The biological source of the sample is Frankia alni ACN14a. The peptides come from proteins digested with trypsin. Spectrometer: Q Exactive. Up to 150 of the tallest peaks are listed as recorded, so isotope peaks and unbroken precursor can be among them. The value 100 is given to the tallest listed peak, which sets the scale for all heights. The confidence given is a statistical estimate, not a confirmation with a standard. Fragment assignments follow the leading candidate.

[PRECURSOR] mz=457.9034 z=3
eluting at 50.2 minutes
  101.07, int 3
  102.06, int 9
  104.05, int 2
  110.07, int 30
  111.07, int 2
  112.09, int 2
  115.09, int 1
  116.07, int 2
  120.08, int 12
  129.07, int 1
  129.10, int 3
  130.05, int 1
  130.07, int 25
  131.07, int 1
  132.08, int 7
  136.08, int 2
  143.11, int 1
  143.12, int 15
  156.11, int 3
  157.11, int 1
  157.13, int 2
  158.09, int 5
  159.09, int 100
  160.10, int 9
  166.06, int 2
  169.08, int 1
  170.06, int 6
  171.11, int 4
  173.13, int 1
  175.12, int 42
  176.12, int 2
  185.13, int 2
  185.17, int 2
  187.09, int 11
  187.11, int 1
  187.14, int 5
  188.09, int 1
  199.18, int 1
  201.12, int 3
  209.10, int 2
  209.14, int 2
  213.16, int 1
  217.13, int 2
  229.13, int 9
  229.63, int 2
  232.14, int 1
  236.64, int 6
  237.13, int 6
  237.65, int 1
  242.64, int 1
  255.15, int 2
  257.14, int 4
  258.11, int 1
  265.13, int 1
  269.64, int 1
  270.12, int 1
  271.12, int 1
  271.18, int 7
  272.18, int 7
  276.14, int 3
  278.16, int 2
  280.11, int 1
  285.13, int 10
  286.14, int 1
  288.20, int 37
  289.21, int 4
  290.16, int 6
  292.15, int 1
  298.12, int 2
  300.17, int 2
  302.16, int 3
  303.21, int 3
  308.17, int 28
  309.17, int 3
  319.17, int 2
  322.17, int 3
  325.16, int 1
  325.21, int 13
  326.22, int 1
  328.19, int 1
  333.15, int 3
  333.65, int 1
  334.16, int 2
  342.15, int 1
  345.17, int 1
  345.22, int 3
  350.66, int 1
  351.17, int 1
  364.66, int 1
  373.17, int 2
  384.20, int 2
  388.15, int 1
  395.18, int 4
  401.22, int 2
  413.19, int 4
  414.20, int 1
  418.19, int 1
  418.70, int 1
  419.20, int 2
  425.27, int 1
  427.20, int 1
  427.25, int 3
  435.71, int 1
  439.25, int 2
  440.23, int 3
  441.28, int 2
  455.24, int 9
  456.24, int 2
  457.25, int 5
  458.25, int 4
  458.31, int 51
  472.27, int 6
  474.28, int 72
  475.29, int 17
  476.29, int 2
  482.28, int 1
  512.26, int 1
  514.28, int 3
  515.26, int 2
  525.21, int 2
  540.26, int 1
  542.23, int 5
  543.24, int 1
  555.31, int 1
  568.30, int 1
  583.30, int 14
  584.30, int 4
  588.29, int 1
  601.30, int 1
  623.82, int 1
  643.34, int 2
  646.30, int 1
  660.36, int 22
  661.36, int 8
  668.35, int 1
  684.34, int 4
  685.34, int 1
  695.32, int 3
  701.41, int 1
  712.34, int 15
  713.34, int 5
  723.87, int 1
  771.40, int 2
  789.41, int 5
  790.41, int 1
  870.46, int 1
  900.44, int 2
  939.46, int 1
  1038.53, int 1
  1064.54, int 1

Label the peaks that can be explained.
- 175.12: y1 +R
- 288.20: y2 +L
- 474.28: y3 +W
- 237.65: y3++
- 660.36: y4 +W
- 789.41: y5 +E
- 1064.54: y7 +FQ
- 601.30: y8++ +H
- 171.11: b2 +AV
- 308.17: b3 +H
- 455.24: b4 +F
- 583.30: b5 +Q
- 292.15: b5++
- 712.34: b6 +E
- 157.11: y1-H2O
- 158.09: y1-NH3
- 271.18: y2-NH3
- 229.13: y3-NH3++
- 643.34: y4-NH3
- 322.17: y4-NH3++
- 771.40: y5-H2O
- 900.44: y6-NH3
- 290.16: b3-H2O
- 143.12: a2
- 555.31: a5
- 684.34: a6
- 209.14: internal VH-CO
- 237.13: internal VH
- 257.14: internal HF-CO
- 258.11: internal QE
- 272.18: internal WL-CO
- 276.14: internal FQ
- 285.13: internal HF
- 300.17: internal WL
- 345.17: internal WW-CO
- 373.17: internal WW
- 413.19: internal HFQ
- 512.26: internal VHFQ
- 542.23: internal HFQE
- 101.07: Q immonium
- 102.06: E immonium
- 110.07: H immonium
- 112.09: R-NH3 immonium
- 120.08: F immonium
- 159.09: W immonium
- 111.07: H immonium isotope
- 160.10: W immonium isotope
- 176.12: y1 isotope
- 229.63: y3-NH3++ isotope
- 286.14: internal HF isotope
- 289.21: y2 isotope
- 309.17: b3 isotope
- 414.20: internal HFQ isotope
- 456.24: b4 isotope
- 475.29: y3 isotope
- 476.29: y3 2nd isotope
- 543.24: internal HFQE isotope
- 584.30: b5 isotope
- 661.36: y4 isotope
- 685.34: a6 isotope
- 713.34: b6 isotope
- 790.41: y5 isotope

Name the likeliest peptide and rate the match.
AVHFQEWWLR
Reliability: 99%

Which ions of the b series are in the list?
b2, b3, b4, b5 and b6.

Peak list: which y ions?
y1, y2, y3, y4, y5, y7 and y8.